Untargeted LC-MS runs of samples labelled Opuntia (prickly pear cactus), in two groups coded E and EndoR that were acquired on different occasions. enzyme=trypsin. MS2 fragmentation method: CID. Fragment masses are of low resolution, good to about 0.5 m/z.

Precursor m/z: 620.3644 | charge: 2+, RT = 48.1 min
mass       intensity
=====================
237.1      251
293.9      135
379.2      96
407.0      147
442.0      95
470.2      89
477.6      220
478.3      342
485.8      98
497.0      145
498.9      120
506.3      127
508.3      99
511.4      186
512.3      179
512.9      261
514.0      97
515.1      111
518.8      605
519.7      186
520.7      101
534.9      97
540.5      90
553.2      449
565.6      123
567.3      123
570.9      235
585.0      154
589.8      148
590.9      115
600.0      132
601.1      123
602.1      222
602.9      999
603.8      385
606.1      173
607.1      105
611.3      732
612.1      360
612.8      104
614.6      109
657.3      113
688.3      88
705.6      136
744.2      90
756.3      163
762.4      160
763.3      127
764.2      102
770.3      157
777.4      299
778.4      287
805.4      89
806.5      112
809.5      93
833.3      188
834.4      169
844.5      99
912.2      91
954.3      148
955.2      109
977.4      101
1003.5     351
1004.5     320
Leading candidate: VHGLAGVFAAGLK - 0.99
PTMs: none | Monoisotopic mass: 1238.7135 Da | Matched intensity: 21% | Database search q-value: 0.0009
Ion assignments: 237.1 [b2], 379.2 [a4], 407.0 [b4], 478.3 [b5], 570.9 [y12^2], 611.3 [p-H2O^2], 688.3 [y7-NH3], 762.4 [y8], 833.3 [y9], 1003.5 [y11]